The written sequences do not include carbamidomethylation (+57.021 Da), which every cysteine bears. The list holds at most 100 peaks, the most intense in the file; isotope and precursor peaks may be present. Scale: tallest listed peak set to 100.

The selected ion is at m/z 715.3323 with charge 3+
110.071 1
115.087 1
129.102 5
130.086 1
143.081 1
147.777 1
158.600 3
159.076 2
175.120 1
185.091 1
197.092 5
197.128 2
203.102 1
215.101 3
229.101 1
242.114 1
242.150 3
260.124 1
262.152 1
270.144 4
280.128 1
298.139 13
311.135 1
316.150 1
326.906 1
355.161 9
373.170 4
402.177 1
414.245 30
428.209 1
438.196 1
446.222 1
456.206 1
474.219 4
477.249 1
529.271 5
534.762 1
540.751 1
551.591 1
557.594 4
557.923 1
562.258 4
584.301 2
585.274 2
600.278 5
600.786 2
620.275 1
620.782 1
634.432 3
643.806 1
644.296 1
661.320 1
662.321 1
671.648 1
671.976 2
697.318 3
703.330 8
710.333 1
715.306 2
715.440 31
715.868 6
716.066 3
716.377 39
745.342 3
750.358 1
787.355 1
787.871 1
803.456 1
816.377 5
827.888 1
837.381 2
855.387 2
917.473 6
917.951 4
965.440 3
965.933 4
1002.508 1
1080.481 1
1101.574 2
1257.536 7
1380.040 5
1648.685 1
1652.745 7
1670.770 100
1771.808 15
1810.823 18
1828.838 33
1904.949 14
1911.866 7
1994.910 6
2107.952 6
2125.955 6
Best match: (+42.01)-ATTGTPTADRGDAAATDDPAAR
P(correct): 99%
Alternative assignments: none found
Elemental formula: C85H138N28O37; Monoisotopic mass: 2142.9778 Da; Bonds covered: 12 of 21; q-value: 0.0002
Peak annotations:
y1: 175.120
y4: 414.245
y5: 529.271
y6: 644.296
y7: 745.342
y8: 816.377
y13++: 643.806
y16++: 787.355
y17: 1670.770
y18: 1771.808
y19: 1828.838
y20++: 965.440
b2: 215.101
b3: 316.150
b4: 373.170
b5: 474.219
y17-H2O: 1652.745
y19-H2O: 1810.823
y20-H2O: 1911.866
b2-H2O: 197.092
b3-H2O: 298.139
b4-H2O: 355.161
b5-H2O: 456.206
b13-H2O++: 620.275
a5: 446.222
int AA-CO: 115.087
int AA: 143.081
int TG: 159.076
int TT-H2O: 185.091
int TT: 203.102
int TTG-H2O: 242.114
int TTG: 260.124
int PTA: 270.144
b13-H2O++ iso1: 620.782
y20++ iso1: 965.933

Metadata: In terms of species, the sample is from Homo sapiens. Experimental condition: strain: HCT116; material: cells; treatment: DSP crosslinking; extract: immunoprecipitation, on-bead tryptic digest. Proteolysis: trypsin. Mass spectrometer used: Q Exactive Plus. Fragment m/z values are singly charged equivalents where a charge could be assigned, and as recorded otherwise.